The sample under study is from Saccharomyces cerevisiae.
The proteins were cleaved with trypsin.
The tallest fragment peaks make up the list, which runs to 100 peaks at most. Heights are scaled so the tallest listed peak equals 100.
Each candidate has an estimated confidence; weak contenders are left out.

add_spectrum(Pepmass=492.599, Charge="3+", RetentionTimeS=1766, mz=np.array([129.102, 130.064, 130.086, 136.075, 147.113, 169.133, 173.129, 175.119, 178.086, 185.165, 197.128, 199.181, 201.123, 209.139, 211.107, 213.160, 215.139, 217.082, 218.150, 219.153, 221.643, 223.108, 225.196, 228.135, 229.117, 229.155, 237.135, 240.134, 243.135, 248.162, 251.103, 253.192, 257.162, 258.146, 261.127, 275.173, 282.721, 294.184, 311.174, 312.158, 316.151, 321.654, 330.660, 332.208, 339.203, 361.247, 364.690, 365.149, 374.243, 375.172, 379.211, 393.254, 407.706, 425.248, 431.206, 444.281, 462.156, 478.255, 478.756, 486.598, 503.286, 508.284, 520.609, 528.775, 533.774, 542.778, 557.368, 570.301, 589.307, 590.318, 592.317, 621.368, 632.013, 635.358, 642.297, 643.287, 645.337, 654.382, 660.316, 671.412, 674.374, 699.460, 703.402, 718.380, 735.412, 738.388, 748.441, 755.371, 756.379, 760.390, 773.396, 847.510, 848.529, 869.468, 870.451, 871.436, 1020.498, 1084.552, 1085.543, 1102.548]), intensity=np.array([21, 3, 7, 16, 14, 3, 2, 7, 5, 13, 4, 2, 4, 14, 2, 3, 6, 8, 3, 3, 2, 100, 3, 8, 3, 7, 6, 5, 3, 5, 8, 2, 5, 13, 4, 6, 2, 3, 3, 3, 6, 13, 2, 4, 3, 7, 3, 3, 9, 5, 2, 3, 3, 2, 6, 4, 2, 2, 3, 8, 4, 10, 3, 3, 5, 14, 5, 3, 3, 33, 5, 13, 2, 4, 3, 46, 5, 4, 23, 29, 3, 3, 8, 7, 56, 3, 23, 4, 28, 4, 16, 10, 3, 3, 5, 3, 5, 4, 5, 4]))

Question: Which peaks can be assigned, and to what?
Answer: 147.113 = y(1), 275.173 = y(2), 374.243 = y(3), 503.286 = y(4), 590.318 = y(5), 703.402 = y(6), 674.374 = y(11)++, 660.316 = b(5), 330.660 = b(5)++, 773.396 = b(6), 1102.548 = b(9), 129.102 = y(1)-H2O, 130.086 = y(1)-NH3, 257.162 = y(2)-H2O, 258.146 = y(2)-NH3, 431.206 = b(3)-NH3, 642.297 = b(5)-H2O, 643.287 = b(5)-NH3, 321.654 = b(5)-H2O++, 756.379 = b(6)-NH3, 869.468 = b(7)-NH3, 478.255 = b(8)-H2O++, 478.756 = b(8)-NH3++, 1084.552 = b(9)-H2O, 1085.543 = b(9)-NH3, 542.778 = b(9)-H2O++, 592.317 = b(10)-H2O++, 486.598 = p-H2O+++, 316.151 = internal-SEV, 136.075 = immonium Y

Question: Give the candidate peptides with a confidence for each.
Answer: QYRPDIISEVQK (0.99)

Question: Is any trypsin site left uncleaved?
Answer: No.

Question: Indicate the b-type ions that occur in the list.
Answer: b5, b6 and b9.

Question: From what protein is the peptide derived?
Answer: Vacuolar basic amino acid transporter VSB1 (VSB1, P53273), residues 891 to 902.

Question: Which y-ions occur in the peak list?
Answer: y1, y2, y3, y4, y5, y6 and y11.